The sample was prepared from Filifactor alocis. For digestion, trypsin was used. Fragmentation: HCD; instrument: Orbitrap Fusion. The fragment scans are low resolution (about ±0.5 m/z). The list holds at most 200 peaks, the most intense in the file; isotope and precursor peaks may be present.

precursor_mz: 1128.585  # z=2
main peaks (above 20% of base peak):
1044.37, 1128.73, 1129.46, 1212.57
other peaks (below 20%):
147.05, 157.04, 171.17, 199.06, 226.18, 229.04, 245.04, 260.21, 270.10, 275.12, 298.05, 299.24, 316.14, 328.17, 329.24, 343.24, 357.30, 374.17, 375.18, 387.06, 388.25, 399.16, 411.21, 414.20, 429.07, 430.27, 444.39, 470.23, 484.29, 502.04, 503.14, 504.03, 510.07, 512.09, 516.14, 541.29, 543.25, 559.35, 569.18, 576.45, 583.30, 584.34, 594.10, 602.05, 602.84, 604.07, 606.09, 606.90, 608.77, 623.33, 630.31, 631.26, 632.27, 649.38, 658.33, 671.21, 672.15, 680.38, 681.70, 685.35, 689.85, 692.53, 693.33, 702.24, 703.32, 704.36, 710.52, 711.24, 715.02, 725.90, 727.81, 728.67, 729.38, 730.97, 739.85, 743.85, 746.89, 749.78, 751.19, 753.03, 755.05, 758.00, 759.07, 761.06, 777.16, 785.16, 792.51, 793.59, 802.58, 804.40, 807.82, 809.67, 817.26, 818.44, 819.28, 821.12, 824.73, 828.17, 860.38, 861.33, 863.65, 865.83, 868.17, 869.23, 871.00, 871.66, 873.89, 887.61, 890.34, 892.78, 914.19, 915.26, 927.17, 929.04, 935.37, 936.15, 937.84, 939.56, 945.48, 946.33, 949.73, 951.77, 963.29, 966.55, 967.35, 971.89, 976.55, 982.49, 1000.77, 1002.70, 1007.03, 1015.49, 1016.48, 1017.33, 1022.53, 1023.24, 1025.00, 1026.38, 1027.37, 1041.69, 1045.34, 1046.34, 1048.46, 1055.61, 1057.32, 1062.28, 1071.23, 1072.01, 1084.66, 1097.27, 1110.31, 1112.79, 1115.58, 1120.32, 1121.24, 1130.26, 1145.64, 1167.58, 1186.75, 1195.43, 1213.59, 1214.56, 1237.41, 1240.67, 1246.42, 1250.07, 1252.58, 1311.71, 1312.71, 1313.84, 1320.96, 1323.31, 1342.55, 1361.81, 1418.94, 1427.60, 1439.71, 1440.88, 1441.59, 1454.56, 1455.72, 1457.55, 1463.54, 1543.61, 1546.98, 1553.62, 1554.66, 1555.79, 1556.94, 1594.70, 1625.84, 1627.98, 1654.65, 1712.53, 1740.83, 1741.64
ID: DTVAEDADKVPAEIVTVENIK
Confidence: very strong
Mods: none
Monoisotopic mass: 2255.1533 Da
Bond coverage: 17 of 20
Protein match: Basic membrane protein (HMPREF0389_01008, D6GQN3)
Position in protein: 350-370
Neutral mass: 2255.155 Da
Assigned peaks: y1 at 147.05, b2-18 at 199.06, y2 at 260.21, b3-18 at 298.05, b3 at 316.14, y3 at 374.17, b4 at 387.06, y4 at 503.14, y4 M+1 at 504.03, b5 at 516.14, b6 at 631.26, b13^2+ at 671.21, b7 at 702.24, y6 at 703.32, y6 M+1 at 704.36, b8 at 817.26, b8 M+1 at 818.44, b10-18 at 1026.38, b10 at 1044.37, b10 M+1 at 1045.34, b20^2+ at 1055.61, y10 at 1115.58, precursor-17^2+ at 1120.32, b12-17 at 1195.43, y11 at 1212.57, y11 M+1 at 1213.59, y12 at 1311.71, y12 M+1 at 1312.71, y13 at 1439.71, y13 M+1 at 1440.88, b14 at 1454.56, b14 M+1 at 1455.72, b15 at 1553.62, y14 at 1554.66, y14 M+1 at 1555.79, y15 at 1625.84, b16 at 1654.65, y16 at 1740.83, y16 M+1 at 1741.64